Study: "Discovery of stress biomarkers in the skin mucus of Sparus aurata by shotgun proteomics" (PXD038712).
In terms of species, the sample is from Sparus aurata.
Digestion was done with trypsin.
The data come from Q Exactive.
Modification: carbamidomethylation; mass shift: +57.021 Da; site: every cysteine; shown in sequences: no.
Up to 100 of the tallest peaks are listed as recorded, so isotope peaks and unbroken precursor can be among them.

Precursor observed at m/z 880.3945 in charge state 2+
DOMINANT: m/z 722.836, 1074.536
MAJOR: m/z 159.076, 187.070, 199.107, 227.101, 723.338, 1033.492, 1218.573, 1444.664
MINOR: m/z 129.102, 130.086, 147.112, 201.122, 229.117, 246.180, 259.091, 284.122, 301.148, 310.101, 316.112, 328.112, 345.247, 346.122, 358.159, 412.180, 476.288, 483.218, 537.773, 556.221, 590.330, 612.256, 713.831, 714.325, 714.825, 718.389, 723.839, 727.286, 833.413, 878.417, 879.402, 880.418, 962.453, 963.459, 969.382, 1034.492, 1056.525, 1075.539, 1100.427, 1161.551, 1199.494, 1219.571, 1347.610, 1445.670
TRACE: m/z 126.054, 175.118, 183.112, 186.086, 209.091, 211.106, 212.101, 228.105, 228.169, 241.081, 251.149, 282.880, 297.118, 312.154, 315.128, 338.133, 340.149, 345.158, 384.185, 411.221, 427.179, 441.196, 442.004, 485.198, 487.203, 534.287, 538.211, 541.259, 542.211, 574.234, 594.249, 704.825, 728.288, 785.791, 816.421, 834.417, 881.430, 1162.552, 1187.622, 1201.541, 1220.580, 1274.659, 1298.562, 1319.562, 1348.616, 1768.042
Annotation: {"147.112": "y1", "246.180": "y2", "345.247": "y3", "476.288": "y4", "590.330": "y5", "718.389": "y6", "833.413": "y7", "962.453": "y8", "1033.492": "y9", "1161.551": "y10", "1218.573": "y11", "1347.610": "y12", "1444.664": "y13", "722.836": "y13^2+", "187.070": "b2", "316.112": "b3", "542.211": "b5", "727.286": "b7", "129.102": "y1-H2O", "130.086": "y1-NH3", "228.169": "y2-H2O", "1201.541": "y11-NH3", "713.831": "y13-H2O^2+", "714.325": "y13-NH3^2+", "159.076": "a2", "186.086": "int(GQ)", "199.107": "int(EP-CO)", "209.091": "int(EP-H2O)", "227.101": "int(EP)", "284.122": "int(PEG)", "297.118": "int(EGQ-H2O)", "315.128": "int(EGQ)", "345.158": "int(NMV)", "412.180": "int(PEGQ)", "427.179": "int(AEPE)", "483.218": "int(PEGQA)", "612.256": "int(PEGQAE)", "228.105": "int(EP) iso1", "714.825": "y13-NH3^2+ iso1", "723.338": "y13^2+ iso1", "723.839": "y13^2+ iso2", "728.288": "b7 iso1", "834.417": "y7 iso1", "963.459": "y8 iso1", "1034.492": "y9 iso1", "1162.552": "y10 iso1", "1219.571": "y11 iso1", "1220.580": "y11 iso2", "1348.616": "y12 iso1", "1445.670": "y13 iso1"}
Leading candidate: DAEPEGQAEDQNMVVK, probability 0.99
Elemental formula: C71H114N20O30S; Monoisotopic mass: 1758.7730 Da; Matched intensity: 64%; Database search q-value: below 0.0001
Probably co-isolated: EVEESIPVTNESQTAK (2+), giving b2 229.117, b3 358.159, b4 487.203, y5 534.287, b5 574.234, y8 878.417, y10 1074.536, y11 1187.622, y12 1274.659